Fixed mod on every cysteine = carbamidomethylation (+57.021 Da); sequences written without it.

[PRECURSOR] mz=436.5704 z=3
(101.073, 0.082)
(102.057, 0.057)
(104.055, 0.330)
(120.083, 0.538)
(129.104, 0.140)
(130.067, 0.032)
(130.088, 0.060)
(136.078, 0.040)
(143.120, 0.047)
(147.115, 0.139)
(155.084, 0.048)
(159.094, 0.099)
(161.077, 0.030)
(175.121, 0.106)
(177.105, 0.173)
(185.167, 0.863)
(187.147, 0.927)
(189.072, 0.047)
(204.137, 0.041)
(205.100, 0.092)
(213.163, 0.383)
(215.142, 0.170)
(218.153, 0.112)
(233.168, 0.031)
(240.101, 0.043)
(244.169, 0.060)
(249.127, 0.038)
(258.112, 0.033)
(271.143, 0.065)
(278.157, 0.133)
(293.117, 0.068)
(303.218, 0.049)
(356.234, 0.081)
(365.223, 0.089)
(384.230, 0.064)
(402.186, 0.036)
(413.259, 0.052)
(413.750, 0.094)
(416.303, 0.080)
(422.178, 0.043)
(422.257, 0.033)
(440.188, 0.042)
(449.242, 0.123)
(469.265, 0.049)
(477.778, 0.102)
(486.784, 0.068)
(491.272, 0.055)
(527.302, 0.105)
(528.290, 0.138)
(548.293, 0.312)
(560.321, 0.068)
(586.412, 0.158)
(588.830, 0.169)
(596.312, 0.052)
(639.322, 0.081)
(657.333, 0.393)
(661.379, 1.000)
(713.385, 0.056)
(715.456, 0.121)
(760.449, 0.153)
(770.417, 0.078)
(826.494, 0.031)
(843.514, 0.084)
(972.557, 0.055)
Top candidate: MGFEQEGLLKR
Probability: 99%
Modified residues: none; Theoretical neutral mass: 1306.6704 Da; Mass error: +14.5 ppm; Share of listed intensity explained: 25%; Bond coverage: 9 of 10; Protein match: N-acetyltransferase (CKN69_06975, A0A2R8A348); Location: 145-155; Species: Carnobacterium divergens; Order not shown by the fragments: G7-L8
Labelled peaks: Imm-Q (101.073); Imm-E (102.057); Imm-M (104.055); Imm-F (120.083); a2 (161.077); y1 (175.121); b2 (189.072); y2 (303.218); y7-H2O++ (413.259); y7-NH3++ (413.750); y3 (416.303); y8-H2O++ (477.778); y8++ (486.784); y9++ (560.321); y5 (586.412); y10++ (588.830); y6 (715.456); y7-NH3 (826.494); y7 (843.514); y8 (972.557)
Further peaks fit a co-eluting peptide: TLEYFAK (2+), giving y1 (147.115); b2 (215.142); y2 (218.153); y3 (365.223); y4 (528.290); y5 (657.333); y6 (770.417)

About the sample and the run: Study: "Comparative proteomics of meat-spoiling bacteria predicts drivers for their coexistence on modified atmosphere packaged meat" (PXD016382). Sample details: material: bacterial cells; medium: meat simulation medium; time: exponential growth phase. Proteins were proteolysed with trypsin. Setup: Q Exactive HF-X, HCD.